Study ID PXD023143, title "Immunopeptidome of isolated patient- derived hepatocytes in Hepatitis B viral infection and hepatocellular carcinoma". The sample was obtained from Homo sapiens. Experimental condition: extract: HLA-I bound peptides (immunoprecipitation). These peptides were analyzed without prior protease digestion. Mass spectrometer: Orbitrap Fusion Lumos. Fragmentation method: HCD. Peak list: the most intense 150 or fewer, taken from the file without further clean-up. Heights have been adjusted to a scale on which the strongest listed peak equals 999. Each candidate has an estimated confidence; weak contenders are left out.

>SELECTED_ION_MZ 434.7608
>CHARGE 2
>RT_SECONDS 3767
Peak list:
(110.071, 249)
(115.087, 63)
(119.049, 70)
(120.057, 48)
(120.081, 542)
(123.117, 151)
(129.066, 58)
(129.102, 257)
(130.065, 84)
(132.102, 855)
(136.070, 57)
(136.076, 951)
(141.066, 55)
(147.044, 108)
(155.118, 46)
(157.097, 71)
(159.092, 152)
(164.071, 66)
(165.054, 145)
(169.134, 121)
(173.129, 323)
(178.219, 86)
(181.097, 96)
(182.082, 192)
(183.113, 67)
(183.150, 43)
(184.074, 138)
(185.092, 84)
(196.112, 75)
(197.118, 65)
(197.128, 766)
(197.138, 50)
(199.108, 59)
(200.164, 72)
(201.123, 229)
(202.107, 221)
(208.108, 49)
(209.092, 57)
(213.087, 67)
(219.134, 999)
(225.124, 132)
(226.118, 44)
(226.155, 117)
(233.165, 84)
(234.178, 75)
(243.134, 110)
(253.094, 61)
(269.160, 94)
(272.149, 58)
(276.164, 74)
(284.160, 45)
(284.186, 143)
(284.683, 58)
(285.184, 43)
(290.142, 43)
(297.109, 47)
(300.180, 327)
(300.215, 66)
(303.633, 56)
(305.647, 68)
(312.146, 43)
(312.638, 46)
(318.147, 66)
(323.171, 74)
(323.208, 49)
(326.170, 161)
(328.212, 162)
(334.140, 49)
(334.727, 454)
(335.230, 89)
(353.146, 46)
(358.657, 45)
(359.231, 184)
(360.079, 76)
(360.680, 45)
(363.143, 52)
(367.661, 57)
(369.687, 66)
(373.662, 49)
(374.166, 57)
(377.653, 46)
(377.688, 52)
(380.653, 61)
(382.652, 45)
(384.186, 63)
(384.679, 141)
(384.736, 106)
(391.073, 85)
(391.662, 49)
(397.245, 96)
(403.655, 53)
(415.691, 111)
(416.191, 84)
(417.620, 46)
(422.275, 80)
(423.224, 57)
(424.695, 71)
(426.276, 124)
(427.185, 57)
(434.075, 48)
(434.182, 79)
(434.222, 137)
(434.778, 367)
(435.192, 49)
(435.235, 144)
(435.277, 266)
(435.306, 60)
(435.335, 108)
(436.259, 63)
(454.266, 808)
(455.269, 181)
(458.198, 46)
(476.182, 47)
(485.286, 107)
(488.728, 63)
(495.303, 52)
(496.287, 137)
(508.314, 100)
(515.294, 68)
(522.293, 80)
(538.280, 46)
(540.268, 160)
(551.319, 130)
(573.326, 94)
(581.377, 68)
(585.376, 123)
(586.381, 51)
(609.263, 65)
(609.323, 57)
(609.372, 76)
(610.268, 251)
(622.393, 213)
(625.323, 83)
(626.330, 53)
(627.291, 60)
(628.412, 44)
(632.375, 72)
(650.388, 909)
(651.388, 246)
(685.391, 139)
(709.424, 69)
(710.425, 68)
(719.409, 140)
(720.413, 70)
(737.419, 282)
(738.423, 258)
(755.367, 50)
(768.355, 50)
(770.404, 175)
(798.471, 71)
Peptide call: KPDLPVSL (60%); or PKEVPVSL (35%)
Observed mass: 867.507 Da
Fragment ions for the leading candidate: 132.102 -> y1, 219.134 -> y2, 226.155 -> b2, 454.266 -> b4, 551.319 -> b5, 276.164 -> b5(2+), 650.388 -> b6, 737.419 -> b7, 201.123 -> y2-H2O, 397.245 -> y4-H2O, 323.171 -> b3-H2O, 632.375 -> b6-H2O, 719.409 -> b7-H2O, 622.393 -> a6, 709.424 -> a7, 284.160 -> int PVS, 326.170 -> int PDL, 423.224 -> int PDLP, 522.293 -> int PDLPV, 609.323 -> int PDLPVS, 455.269 -> b4 13C, 651.388 -> b6 13C, 720.413 -> b7-H2O 13C, 738.423 -> b7 13C